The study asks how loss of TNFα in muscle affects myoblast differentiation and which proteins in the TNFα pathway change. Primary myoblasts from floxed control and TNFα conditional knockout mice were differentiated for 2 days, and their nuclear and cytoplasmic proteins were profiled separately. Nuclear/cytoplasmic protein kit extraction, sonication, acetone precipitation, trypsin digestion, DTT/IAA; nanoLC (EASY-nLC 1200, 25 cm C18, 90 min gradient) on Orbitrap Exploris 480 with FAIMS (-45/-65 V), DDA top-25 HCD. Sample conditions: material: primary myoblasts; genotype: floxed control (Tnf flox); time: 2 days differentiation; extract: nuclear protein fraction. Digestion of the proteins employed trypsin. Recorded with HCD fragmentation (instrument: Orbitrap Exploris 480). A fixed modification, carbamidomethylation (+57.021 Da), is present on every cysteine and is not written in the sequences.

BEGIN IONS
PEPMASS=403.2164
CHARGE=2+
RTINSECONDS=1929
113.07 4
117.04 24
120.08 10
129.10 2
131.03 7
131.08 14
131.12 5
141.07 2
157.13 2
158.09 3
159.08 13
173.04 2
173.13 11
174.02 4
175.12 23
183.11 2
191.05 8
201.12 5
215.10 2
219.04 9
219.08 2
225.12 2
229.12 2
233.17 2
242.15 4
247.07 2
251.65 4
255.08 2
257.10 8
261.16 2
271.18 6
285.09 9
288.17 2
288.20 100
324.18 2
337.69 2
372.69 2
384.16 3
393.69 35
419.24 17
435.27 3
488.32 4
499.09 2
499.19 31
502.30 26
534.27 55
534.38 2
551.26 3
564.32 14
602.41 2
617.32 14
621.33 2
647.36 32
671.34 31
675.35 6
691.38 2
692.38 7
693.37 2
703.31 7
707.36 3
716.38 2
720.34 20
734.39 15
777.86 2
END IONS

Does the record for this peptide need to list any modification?
Yes. Reportable: deamidation on N4.

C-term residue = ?
Arginine (R).

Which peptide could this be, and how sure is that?
ASIN[Deamidated]MLR 99%

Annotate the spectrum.
y2 288.20, y4 534.27, y5 647.36, y1 175.12, y3 419.24, y6 734.39, a2 131.08, b2 159.08, int(SI-CO) 173.13, y2-NH3 271.18, int(SI) 201.12, y1-NH3 158.09, y6-H2O 716.38, int(IN[Deamidated]) 229.12, int(N[Deamidated]M-CO) 219.08, int(SI-H2O) 183.11, y5^2 324.18, b2-H2O 141.07, int(N[Deamidated]M) 247.07

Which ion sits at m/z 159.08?
Peak m/z 159.08 -> b2: the first 2 residues (AS), charge 1+.

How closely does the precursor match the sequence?
Since the calculated m/z is 403.2155, the error works out to +2.3 ppm.